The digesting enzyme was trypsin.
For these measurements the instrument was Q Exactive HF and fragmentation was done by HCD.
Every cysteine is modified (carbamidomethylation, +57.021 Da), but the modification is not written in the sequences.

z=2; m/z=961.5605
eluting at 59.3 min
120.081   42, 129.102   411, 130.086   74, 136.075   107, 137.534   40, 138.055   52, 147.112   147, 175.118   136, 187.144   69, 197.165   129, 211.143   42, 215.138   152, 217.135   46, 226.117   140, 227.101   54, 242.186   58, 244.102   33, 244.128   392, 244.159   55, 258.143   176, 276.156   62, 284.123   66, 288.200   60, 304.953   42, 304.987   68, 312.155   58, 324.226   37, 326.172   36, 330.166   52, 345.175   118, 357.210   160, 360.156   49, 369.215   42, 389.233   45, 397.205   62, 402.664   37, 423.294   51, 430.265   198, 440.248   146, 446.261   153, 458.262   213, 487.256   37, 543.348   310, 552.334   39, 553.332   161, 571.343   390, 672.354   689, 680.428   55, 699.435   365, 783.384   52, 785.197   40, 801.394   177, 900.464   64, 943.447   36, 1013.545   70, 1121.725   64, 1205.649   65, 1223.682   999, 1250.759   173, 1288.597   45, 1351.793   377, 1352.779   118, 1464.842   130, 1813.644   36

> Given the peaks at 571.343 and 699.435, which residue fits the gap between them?
Spacing 128.092 -> lysine (K), residue mass 128.095.

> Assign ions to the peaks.
ion	m/z
y1 +K	147.112
y2 +E	276.156
y3 +L	389.233
y4 +G	446.261
y6 +PE	672.354
y7 +E	801.394
y8 +V	900.464
y9 +L	1013.545
y11 +PL	1223.682
b2 +KD	244.128
b3 +T	345.175
b4 +I	458.262
b5 +I	571.343
b6 +K	699.435
b10	1121.725
b11 +E	1250.759
y1-H2O	129.102
y1-NH3	130.086
y2-H2O	258.143
y7-H2O	783.384
b2-H2O	226.117
b2-NH3	227.101
b4-H2O	440.248
b5-H2O	553.332
a4	430.265
a5	543.348
int TI-CO	187.144
int PL	211.143
int TI	215.138
int IK	242.186
int PEG	284.123
int DTI-H2O	312.155
int PLL	324.226
int VEP	326.172
int DTI	330.166
int PEGL	397.205
int PLLV	423.294
int PLLVE	552.334

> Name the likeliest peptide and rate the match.
KDTIIKPLLVEPEGLEK (confidence 99%)